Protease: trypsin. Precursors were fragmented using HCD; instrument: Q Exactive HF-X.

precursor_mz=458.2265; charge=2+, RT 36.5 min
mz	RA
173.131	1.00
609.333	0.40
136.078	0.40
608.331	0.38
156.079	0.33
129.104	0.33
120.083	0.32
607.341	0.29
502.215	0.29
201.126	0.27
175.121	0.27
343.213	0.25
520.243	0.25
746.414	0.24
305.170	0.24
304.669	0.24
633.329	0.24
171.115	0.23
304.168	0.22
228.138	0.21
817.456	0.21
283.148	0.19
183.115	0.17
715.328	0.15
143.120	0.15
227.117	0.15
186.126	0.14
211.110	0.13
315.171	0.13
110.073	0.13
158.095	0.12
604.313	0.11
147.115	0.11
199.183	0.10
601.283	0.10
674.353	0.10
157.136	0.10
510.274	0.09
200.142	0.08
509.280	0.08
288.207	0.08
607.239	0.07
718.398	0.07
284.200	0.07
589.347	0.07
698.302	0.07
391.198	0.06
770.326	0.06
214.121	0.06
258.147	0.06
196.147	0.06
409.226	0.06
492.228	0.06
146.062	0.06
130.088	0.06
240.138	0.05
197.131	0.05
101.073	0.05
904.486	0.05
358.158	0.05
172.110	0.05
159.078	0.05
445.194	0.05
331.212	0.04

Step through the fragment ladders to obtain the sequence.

The precursor, m/z 458.2265 with charge state 2+, has neutral mass 914.438 Da.

Take water plus a proton (19.018) as the start and read the y series from the C-terminus:
y1 156.079: +137.061 = H
y2 227.117: +71.038 = A
y3 358.158: +131.041 = M
y4 445.194: +87.036 = S
y5 502.215: +57.021 = G
y6 601.283: +99.068 = V
y7 715.328: +114.045 = N
MH+ minus the last y ion: 200.12 = possibly L/I + S, or T + V (order not shown)

b series, N-terminal residue first, counted from a proton (1.007):
b2 201.126: +200.119 = possibly L/I + S, or T + V (order not shown)
b3 315.171: +114.045 = N

From these steps alone: <gap 200.119>NVGSMAH.

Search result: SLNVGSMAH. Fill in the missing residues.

SL weighs 200.116, for the gap of 200.119.
Calculated mass 914.428 Da; observed 914.438 Da.

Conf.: secure
Interpreted peaks:
ion	m/z
H immonium	110.073
y1	156.079
a2	173.131
b2-H2O	183.115
b2	201.126
y2	227.117
b3	315.171
y3	358.158
y4	445.194
y5	502.215
y6	601.283
y7-NH3	698.302
y7	715.328